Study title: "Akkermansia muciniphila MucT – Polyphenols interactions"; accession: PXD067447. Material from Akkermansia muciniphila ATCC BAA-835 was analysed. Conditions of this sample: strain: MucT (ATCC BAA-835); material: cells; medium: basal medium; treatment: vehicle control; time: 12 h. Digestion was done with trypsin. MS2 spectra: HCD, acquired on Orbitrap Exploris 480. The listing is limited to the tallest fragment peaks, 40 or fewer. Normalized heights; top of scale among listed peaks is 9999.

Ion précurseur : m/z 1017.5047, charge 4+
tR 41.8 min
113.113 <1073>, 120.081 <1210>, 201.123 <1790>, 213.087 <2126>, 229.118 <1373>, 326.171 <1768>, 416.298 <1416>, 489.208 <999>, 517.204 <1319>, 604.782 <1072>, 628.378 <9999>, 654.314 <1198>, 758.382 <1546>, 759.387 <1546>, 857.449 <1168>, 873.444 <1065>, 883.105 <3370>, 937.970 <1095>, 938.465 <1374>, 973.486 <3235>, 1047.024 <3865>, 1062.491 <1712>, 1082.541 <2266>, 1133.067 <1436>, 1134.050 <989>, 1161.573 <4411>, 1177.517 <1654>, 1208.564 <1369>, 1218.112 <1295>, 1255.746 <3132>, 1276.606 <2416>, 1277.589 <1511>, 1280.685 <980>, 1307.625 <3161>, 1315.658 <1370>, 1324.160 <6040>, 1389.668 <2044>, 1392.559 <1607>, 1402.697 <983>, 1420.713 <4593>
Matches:
  EVISPGHPEDFVLPDLGTAFAEMDEDPRLTEKDKLR (confidence 90%)
Modifications: none
Chemical formula: C179H280N46O60S
Calculated monoisotopic mass: 4065.9994 Da
Precursor mass error: -2.4 ppm
Explained intensity: 78%
Backbone bonds with an ion: 15 of 35
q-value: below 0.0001
Ions assigned:
* 120.081 = imm. F
* 201.123 = a2
* 213.087 = internal-PD
* 229.118 = b2
* 326.171 = internal-LPD
* 416.298 = y3
* 604.782 = b11^2+
* 628.378 = y10^2+
* 654.314 = b12^2+
* 759.387 = b14^2+
* 873.444 = b16^2+
* 883.105 = y23^3+
* 937.970 = y15^2+
* 938.465 = y15^2+ 13C
* 973.486 = y16^2+
* 1047.024 = y17^2+
* 1082.541 = y18^2+
* 1133.067 = y19^2+
* 1161.573 = b22^2+
* 1208.564 = b11
* 1218.112 = y21^2+
* 1255.746 = y10
* 1307.625 = b12
* 1315.658 = y23-17^2+
* 1324.160 = y23^2+
* 1402.697 = b13-18
* 1420.713 = b13